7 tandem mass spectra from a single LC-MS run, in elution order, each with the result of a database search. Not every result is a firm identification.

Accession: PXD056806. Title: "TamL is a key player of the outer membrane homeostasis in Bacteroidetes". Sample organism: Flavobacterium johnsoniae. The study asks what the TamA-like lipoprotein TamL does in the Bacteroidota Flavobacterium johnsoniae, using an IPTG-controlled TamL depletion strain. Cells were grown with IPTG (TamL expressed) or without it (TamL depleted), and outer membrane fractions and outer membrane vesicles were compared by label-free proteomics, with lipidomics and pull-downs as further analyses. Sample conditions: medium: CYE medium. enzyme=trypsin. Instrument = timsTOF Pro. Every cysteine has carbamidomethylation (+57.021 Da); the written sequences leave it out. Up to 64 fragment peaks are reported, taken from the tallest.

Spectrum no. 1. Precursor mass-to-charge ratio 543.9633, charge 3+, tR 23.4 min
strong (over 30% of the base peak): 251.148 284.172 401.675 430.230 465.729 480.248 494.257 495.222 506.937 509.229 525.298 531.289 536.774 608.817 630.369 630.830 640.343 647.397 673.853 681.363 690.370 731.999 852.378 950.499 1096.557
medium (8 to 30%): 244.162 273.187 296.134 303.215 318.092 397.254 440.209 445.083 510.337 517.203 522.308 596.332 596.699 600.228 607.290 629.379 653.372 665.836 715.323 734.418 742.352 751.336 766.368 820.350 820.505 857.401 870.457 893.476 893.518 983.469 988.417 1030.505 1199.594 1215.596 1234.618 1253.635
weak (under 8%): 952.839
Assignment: IHTGIGTSESHILHK (confidence 99%)
Share of listed intensity explained: 31%
Explained peaks:
251.148: b2
284.172: y2
296.134: HTG internal
397.254: y3
510.337: y4
522.308: b5
630.369: y5-NH3
630.830: y12-H2O²⁺
647.397: y5
673.853: b13²⁺
681.363: y13-H2O²⁺
690.370: y13²⁺
734.418: y6
950.499: y8
983.469: b10
1215.596: b12-H2O

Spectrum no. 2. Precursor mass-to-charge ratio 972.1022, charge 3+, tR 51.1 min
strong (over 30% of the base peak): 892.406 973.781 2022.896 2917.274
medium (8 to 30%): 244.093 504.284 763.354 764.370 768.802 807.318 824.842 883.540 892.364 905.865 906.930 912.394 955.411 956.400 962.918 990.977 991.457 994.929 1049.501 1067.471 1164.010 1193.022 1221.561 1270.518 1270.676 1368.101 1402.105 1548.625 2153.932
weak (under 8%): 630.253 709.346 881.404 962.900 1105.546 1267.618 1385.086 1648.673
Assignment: LSDCSEQDPARCEVYLVEGDSAGGTAK (confidence 90%)
Share of listed intensity explained: 35%
Explained peaks:
504.284: y6
763.354: y9
892.406: y10
905.865: b15²⁺
991.457: y11
1067.471: b18-H2O²⁺
1267.618: y13
1548.625: b13
2022.896: b17

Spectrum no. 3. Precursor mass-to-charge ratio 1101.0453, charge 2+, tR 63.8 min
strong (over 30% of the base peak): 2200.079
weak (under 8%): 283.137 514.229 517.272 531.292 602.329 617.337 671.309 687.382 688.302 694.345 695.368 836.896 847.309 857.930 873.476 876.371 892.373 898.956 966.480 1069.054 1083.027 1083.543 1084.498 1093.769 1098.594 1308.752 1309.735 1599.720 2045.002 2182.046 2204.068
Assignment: no peptide assigned
Some peaks fit a peptide that may have been co-isolated: GVITDSDGM(ox)PLPGASVAVQGGQK, 2+, precursor 1100.54. Ions: y5 517.272, y7 687.382, y9 873.476, b9 892.373, y12 1098.594

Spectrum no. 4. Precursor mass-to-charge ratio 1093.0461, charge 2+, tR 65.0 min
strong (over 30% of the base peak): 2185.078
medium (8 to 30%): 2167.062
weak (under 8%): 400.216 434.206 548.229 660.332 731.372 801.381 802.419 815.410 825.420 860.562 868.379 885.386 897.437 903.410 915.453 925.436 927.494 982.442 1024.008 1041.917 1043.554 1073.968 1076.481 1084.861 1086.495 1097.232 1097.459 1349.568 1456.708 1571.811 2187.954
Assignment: QSGLTQNNALDQIAADQIER (confidence 60%)
Explained peaks:
400.216: y3-NH3
660.332: y5
731.372: y6
802.419: y7
1043.554: y9
2185.078: precursor

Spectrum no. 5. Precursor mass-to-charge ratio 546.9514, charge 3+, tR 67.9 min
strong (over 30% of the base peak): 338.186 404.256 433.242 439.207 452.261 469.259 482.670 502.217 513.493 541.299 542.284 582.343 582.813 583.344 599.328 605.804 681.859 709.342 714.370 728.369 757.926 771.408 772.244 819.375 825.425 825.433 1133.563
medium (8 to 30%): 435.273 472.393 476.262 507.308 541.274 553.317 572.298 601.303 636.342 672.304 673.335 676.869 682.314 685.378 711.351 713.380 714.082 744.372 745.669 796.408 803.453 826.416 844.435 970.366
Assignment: MHIAFLTPEFPHAK (confidence 90%)
Share of listed intensity explained: 17%
Explained peaks:
452.261: y4
541.274: precursor-NH3³⁺
599.328: y5
676.869: y12-H2O²⁺
711.351: b12²⁺
713.380: b6
728.369: y6
796.408: b7-H2O
825.425: y7

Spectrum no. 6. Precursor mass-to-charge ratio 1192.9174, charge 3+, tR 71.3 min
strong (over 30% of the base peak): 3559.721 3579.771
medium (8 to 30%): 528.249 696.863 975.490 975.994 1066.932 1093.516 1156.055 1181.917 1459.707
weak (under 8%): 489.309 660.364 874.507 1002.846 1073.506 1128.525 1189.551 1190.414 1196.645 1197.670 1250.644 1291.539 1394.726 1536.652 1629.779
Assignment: ATTNNNRPDAAATTLDPQFANAAGGDFTLGNQTLK (confidence 60%)
Explained peaks:
489.309: y4
528.249: b10²⁺
660.364: y6
696.863: y14²⁺
874.507: y8
975.490: y19²⁺
975.994: y19²⁺ iso1
1128.525: b22²⁺
1250.644: y12

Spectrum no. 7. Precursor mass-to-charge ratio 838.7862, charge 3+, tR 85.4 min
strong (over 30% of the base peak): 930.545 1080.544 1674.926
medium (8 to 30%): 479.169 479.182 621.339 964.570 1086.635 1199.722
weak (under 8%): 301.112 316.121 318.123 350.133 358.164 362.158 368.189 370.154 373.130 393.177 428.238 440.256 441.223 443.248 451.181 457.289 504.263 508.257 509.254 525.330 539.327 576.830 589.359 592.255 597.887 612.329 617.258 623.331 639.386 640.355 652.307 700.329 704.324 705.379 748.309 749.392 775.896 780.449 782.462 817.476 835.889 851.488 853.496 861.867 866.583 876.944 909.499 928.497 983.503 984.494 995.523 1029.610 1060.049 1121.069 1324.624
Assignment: VLALEPEVILLDEPFSQIDAFR (confidence 90%)
Share of listed intensity explained: 29%
Explained peaks:
358.164: LDE internal
508.257: y4
621.339: y5
749.392: y6
775.896: y13²⁺
851.488: b8
964.570: b9
983.503: y8
1080.544: y9
1324.624: y11